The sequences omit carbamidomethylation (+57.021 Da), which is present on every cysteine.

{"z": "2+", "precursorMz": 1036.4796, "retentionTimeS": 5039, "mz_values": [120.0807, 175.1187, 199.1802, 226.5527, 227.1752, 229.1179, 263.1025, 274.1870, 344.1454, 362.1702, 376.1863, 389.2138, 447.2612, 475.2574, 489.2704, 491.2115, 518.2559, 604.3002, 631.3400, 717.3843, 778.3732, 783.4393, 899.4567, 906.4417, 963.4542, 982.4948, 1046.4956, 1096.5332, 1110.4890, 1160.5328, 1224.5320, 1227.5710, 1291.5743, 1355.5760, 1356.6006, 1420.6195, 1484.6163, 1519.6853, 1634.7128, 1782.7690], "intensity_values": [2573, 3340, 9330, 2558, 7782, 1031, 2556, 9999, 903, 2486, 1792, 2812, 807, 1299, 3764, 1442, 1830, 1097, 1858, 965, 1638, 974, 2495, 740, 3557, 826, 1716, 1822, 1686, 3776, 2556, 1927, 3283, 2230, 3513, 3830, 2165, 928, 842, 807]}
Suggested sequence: LIFDVEMNM(+15.99)GQM(+15.99)LEDVR [0.99]
PTMs: oxidation on M9 and oxidation on M12 | Formula: C87H142N22O30S3 | Calculated monoisotopic mass: 2070.9424 Da | Precursor error: +1.1 ppm | Explained intensity: 86% | Bond coverage: 14 of 16 | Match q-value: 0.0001 | From protein: 2-oxoacid:ferredoxin oxidoreductase, alpha subunit (Ferpe_0349, H9UAE7) | Position in protein: 302-318 | Organism: Fervidobacterium pennivorans | Precursor neutral mass: 2070.945 Da | Stretches of unproven order: F3-D4
Peak assignments:
- 120.0807: imm(F)
- 175.1187: y1
- 199.1802: a2
- 227.1752: b2
- 229.1179: int VE
- 263.1025: int FD
- 274.1870: y2
- 344.1454: int DVE
- 362.1702: int FDV
- 376.1863: int IFD
- 389.2138: y3
- 475.2574: int IFDV
- 489.2704: b4
- 491.2115: int FDVE
- 518.2559: y4
- 631.3400: y5
- 717.3843: b6
- 778.3732: y6
- 899.4567: y8-CH4SO
- 906.4417: y7
- 963.4542: y8
- 1046.4956: y9-CH4SO
- 1110.4890: y9
- 1160.5328: y10-CH4SO
- 1224.5320: y10
- 1291.5743: y11-CH4SO
- 1355.5760: y11
- 1420.6195: y12-CH4SO
- 1484.6163: y12
- 1519.6853: y13-CH4SO
- 1634.7128: y14-CH4SO

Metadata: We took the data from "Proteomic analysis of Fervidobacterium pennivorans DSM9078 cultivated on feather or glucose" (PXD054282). This sample is of Fervidobacterium pennivorans DSM 9078 origin. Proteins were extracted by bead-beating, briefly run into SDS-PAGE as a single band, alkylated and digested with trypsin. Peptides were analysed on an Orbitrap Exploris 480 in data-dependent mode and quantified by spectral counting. Recorded for this sample: strain: DSM 9078; genome: CP003260. Protease for the digest: trypsin. The mass spectrometer was Orbitrap Exploris 480.